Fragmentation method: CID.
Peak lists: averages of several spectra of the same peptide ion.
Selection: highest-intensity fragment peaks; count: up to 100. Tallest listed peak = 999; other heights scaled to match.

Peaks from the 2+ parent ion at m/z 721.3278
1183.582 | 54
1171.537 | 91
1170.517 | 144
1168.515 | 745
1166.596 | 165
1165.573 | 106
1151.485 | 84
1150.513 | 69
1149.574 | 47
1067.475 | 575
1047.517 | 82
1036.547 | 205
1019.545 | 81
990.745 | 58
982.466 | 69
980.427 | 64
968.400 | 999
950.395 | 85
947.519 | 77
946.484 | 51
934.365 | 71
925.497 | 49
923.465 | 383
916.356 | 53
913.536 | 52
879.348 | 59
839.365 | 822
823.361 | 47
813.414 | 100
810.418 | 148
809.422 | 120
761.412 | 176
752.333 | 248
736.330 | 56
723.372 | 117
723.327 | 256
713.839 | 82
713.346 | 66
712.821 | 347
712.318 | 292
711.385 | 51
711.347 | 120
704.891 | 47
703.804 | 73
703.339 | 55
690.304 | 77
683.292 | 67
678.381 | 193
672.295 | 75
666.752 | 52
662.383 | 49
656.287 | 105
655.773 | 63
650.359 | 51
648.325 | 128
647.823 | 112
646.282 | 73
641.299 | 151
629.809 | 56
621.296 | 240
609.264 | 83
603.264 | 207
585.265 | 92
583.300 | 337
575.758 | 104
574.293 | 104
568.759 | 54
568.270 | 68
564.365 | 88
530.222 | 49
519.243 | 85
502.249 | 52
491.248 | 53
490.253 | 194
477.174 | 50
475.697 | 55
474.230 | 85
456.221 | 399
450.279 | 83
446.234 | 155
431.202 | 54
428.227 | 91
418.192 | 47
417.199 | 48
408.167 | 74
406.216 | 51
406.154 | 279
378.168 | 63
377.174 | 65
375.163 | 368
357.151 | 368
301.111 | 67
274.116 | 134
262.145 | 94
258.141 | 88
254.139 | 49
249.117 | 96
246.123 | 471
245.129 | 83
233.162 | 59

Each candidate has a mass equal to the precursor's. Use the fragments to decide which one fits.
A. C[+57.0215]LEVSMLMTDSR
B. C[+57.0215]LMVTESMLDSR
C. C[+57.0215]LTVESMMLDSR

C, i.e. C[+57.0215]LTVESMMLDSR.

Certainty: 99%
Ions assigned: {"968.400": "y8", "839.365": "y7", "1168.515": "y10", "1067.475": "y9", "246.123": "a2", "456.221": "b4-H2O", "357.151": "b3-H2O", "375.163": "b3", "712.821": "prec-NH3^2", "712.318": "prec-H2O^2", "752.333": "y6", "621.296": "y5", "603.264": "b5", "490.253": "y4", "446.234": "a4", "641.299": "y11^2", "274.116": "b2", "575.758": "y10-H2O^2", "262.145": "y2", "585.265": "b5-H2O", "474.230": "b4", "950.395": "y8-H2O", "1151.485": "y10-NH3", "245.129": "internal ML", "690.304": "b6", "672.295": "b6-H2O", "934.365": "b8-H2O", "1150.513": "y10-H2O", "377.174": "y3", "475.697": "y8-H2O^2", "491.248": "y4 M+1"}